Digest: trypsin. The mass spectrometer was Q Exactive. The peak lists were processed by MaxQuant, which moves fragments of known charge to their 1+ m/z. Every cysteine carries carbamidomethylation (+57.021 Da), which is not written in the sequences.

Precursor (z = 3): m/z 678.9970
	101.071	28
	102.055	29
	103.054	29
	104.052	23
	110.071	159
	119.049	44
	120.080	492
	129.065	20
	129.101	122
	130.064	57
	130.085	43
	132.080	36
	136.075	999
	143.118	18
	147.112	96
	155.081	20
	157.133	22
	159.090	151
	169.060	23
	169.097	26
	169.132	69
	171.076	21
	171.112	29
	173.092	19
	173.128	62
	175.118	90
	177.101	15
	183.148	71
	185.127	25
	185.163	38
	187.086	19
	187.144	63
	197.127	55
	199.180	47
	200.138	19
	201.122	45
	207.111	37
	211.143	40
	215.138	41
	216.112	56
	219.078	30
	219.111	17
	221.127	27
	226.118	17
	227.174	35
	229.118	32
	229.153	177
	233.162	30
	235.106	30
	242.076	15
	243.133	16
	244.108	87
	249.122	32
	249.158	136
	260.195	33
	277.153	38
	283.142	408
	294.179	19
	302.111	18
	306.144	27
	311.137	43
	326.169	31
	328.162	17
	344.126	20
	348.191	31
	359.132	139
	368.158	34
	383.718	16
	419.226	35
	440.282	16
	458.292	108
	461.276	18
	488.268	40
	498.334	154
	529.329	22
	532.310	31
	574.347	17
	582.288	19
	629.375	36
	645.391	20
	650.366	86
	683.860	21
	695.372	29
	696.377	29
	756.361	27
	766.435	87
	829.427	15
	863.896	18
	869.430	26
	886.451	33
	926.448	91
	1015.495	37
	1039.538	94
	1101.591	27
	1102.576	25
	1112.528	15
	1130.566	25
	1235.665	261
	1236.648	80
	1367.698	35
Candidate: YFGWDMPVLCHMPLLR (99%)
PTMs: only the fixed ones | Share of listed intensity explained: 57% | Observed mass: 2033.969 Da | Residues whose order the peaks leave open: Y1-F2, W4-D5, P7-V8, P13-L15
Peak assignments:
ion	m/z
imm M	104.052
imm H	110.071
imm F	120.080
imm Y	136.075
imm W	159.090
internal-PV-CO	169.132
y1	175.118
internal-PL-CO	183.148
internal-PV	197.127
internal-LL-CO	199.180
internal-PL	211.143
internal-LL	227.174
a2	283.142
internal-WD	302.111
b2	311.137
internal-DMP	344.126
internal-GWD	359.132
b3	368.158
y6++	383.718
y4	498.334
y5	629.375
y11++	683.860
y6	766.435
y7	926.448
y8	1039.538
y10	1235.665